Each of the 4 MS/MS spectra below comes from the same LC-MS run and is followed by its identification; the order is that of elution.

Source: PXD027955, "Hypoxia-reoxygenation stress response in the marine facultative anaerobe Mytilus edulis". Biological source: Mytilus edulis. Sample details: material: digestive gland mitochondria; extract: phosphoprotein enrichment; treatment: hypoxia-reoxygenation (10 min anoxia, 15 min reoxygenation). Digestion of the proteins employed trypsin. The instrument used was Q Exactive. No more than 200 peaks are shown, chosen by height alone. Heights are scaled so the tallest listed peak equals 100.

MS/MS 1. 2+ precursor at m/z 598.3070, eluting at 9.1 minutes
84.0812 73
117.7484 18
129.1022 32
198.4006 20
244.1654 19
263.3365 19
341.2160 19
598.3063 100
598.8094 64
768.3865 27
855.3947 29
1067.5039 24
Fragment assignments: {"244.1654": "y2 +PK", "341.2160": "y3 +P", "768.3865": "y8", "1067.5039": "y13", "855.3947": "b11", "129.1022": "y1-H2O", "598.3063": "prec^2+", "84.0812": "imm(K-NH3)", "598.8094": "prec^2+ isotope"}
Top candidate: KGGGGAPSEGGPPK [90%]
Modifications: none
Share of listed intensity explained: 87%
From protein: Eukaryotic translation initiation factor 3 subunit A (MEDL_7714, A0A8S3QB53)

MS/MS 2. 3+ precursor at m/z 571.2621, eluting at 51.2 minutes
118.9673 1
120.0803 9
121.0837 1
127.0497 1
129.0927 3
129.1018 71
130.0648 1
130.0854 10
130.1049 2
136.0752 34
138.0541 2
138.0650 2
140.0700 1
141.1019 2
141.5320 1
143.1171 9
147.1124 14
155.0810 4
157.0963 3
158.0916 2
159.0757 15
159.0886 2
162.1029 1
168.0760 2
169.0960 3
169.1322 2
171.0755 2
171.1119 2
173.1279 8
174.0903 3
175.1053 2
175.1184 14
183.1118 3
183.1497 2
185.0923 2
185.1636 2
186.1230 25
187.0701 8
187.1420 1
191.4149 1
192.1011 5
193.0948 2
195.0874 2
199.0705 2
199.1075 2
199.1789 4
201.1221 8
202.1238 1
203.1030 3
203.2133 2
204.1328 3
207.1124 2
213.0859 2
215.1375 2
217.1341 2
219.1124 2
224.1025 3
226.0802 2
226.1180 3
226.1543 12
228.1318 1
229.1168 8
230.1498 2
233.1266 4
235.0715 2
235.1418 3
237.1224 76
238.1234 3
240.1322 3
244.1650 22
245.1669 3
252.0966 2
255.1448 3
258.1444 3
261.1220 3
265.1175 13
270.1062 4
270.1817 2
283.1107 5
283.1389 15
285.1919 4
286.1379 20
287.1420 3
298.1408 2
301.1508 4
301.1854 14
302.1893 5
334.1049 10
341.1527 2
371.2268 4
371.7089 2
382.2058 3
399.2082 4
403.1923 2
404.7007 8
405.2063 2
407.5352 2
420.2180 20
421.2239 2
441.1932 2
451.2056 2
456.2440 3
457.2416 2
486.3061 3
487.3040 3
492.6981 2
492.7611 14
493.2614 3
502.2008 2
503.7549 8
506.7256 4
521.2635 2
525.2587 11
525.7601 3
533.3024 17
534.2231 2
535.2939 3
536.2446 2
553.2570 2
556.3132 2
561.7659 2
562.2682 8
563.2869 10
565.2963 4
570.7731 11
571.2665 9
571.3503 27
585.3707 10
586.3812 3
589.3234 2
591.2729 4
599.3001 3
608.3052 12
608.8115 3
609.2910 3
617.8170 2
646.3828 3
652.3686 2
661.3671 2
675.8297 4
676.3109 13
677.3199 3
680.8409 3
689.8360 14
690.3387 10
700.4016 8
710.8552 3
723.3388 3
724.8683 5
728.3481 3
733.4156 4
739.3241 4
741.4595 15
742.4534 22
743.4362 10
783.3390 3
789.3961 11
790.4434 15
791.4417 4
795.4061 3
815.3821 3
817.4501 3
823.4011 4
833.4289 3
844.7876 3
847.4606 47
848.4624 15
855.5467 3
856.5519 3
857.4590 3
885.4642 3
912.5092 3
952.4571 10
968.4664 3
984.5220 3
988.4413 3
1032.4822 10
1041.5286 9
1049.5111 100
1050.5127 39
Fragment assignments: {"175.1184": "y1 +R", "420.2180": "y4 +STG", "533.3024": "y5 +L", "646.3828": "y6 +L", "733.4156": "y7 +S", "790.4434": "y8 +G", "847.4606": "y9 +G", "984.5220": "y10 +H", "492.7611": "y10^2+", "1041.5286": "y11 +G", "608.3052": "y13^2+ +SS", "689.8360": "y14^2+ +Y", "187.0701": "b2 +DA", "334.1049": "b3 +M[+15.9949]", "158.0916": "y1-NH3", "403.1923": "y4-NH3", "599.3001": "y13-H2O^2+", "270.1062": "b3-CH4SO", "159.0757": "a2", "240.1322": "int GSL-H2O", "258.1444": "int GSL", "371.2268": "int GSLL", "136.0752": "imm(Y)", "421.2239": "y4 isotope", "493.2614": "y10^2+ isotope", "608.8115": "y13^2+ isotope", "690.3387": "y14^2+ isotope", "791.4417": "y8 isotope", "848.4624": "y9 isotope"}
Top candidate: DAM[+15.9949]YSSGHGGSLLSTGR [99%]
Modifications: oxidation on M3
Share of listed intensity explained: 23%

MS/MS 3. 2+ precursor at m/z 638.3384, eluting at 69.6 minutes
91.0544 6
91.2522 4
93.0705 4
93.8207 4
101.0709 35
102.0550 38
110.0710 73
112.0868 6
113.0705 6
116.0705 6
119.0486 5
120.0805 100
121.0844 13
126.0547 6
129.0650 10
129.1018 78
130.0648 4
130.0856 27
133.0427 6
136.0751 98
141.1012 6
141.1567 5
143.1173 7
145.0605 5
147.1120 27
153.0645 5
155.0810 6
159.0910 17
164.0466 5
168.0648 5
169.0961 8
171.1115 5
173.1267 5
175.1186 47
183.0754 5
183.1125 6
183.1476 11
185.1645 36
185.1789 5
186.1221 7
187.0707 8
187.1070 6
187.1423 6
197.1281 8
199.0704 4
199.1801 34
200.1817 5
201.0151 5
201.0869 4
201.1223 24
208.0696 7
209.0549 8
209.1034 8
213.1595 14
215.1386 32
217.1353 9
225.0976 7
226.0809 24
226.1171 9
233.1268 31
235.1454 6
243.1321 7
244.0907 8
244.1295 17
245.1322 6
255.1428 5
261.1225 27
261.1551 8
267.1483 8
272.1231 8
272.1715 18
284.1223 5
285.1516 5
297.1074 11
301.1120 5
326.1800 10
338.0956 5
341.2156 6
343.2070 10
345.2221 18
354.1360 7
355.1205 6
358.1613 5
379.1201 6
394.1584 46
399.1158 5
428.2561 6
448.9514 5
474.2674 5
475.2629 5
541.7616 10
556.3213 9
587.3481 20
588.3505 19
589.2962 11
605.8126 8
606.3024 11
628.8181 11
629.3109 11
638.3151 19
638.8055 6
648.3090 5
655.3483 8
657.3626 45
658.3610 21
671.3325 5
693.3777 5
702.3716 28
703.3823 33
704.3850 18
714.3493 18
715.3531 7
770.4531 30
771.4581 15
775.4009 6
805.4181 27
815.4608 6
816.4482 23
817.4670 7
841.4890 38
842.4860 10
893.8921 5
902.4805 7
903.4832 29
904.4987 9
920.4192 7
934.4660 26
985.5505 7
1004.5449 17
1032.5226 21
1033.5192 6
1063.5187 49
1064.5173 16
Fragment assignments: {"175.1186": "y1 +R", "343.2070": "y3 +PA", "556.3213": "y5 +NV", "657.3626": "y6 +T", "770.4531": "y7 +I", "841.4890": "y8 +A", "1004.5449": "y9 +Y", "272.1231": "b3 +GDV", "326.1800": "y3-NH3", "145.0605": "a2", "244.1295": "a3", "112.0868": "imm(R-NH3)", "136.0751": "imm(Y)", "245.1322": "a3 isotope", "658.3610": "y6 isotope", "771.4581": "y7 isotope", "842.4860": "y8 isotope"}
Top candidate: GDVYAITNVPAR [99%]
Modifications: none
Share of listed intensity explained: 20%
From protein: FAF1 (MEDL_24155, A0A8S3RP21)

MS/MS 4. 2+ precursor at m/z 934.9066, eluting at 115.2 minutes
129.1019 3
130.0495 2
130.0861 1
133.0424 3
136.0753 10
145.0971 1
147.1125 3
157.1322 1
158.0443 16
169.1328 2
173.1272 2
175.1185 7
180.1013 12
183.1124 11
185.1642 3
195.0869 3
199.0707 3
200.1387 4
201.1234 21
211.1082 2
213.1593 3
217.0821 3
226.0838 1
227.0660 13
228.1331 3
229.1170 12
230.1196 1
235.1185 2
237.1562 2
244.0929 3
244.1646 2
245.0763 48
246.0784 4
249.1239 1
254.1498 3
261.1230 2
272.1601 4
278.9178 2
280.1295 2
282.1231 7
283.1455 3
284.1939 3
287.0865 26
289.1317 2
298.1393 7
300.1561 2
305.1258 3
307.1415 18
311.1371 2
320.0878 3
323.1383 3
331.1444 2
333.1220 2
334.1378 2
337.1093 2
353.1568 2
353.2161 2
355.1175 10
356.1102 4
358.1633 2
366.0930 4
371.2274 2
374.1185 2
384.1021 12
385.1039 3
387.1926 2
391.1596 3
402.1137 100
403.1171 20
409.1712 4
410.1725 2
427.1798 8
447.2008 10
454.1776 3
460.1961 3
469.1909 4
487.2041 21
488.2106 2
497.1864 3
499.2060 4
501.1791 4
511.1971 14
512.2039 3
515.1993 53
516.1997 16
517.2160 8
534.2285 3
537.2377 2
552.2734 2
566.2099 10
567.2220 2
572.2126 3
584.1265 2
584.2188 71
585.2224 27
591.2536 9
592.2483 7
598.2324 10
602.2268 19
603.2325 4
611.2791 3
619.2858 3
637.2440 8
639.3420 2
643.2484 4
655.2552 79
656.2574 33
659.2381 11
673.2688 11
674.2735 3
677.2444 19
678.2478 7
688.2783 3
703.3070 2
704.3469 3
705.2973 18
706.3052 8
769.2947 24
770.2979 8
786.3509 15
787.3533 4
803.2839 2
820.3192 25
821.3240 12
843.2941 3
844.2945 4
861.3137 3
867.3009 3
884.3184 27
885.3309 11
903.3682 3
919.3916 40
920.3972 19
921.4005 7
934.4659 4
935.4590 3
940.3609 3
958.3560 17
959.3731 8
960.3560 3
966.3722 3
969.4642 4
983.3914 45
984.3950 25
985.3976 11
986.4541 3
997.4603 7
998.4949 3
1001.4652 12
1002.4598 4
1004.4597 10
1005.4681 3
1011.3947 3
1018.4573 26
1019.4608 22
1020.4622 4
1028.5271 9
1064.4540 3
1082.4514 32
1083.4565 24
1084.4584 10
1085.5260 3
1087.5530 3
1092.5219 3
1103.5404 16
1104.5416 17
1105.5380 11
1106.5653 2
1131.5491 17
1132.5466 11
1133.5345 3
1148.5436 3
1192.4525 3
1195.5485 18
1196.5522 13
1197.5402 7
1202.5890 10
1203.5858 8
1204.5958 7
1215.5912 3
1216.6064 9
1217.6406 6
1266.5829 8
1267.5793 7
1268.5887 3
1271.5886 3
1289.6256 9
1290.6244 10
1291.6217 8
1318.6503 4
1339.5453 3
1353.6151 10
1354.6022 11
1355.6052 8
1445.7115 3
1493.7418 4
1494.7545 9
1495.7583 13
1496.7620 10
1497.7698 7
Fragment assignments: {"147.1125": "y1 +K", "307.1415": "y2 +C[+57.0215]", "454.1776": "y3 +M[+15.9949]", "511.1971": "y4 +G", "598.2324": "y5 +S", "655.2552": "y6 +G", "769.2947": "y7 +N", "884.3184": "y8 +D", "983.3914": "y9 +V", "1082.4514": "y10 +V", "1195.5485": "y11 +L", "1266.5829": "y12 +A", "1271.5886": "b13", "129.1019": "y1-H2O", "130.0861": "y1-NH3", "289.1317": "y2-H2O", "447.2008": "y4-CH4SO", "591.2536": "y6-CH4SO", "637.2440": "y6-H2O", "705.2973": "y7-CH4SO", "820.3192": "y8-CH4SO", "867.3009": "y8-NH3", "919.3916": "y9-CH4SO", "966.3722": "y9-NH3", "1018.4573": "y10-CH4SO", "1064.4540": "y10-H2O", "1131.5491": "y11-CH4SO", "1202.5890": "y12-CH4SO", "1197.5402": "b12-NH3", "284.1939": "int ALV", "133.0424": "imm(C(cam))", "512.2039": "y4 isotope", "656.2574": "y6 isotope", "706.3052": "y7-CH4SO isotope", "770.2979": "y7 isotope", "821.3240": "y8-CH4SO isotope", "920.3972": "y9-CH4SO isotope", "921.4005": "y9-CH4SO 2nd isotope", "984.3950": "y9 isotope", "985.3976": "y9 2nd isotope", "1019.4608": "y10-CH4SO isotope", "1020.4622": "y10-CH4SO 2nd isotope", "1083.4565": "y10 isotope", "1084.4584": "y10 2nd isotope", "1132.5466": "y11-CH4SO isotope", "1196.5522": "y11 isotope", "1203.5858": "y12-CH4SO isotope", "1204.5958": "y12-CH4SO 2nd isotope", "1267.5793": "y12 isotope", "1268.5887": "y12 2nd isotope"}
Top candidate: SDDDVAALVVDNGSGM[+15.9949]C[+57.0215]K [99%]
Modifications: oxidation on M16 and carbamidomethylation on C17
Share of listed intensity explained: 39%
From protein: Actin (MEDL_42837, A0A8S3T8G6)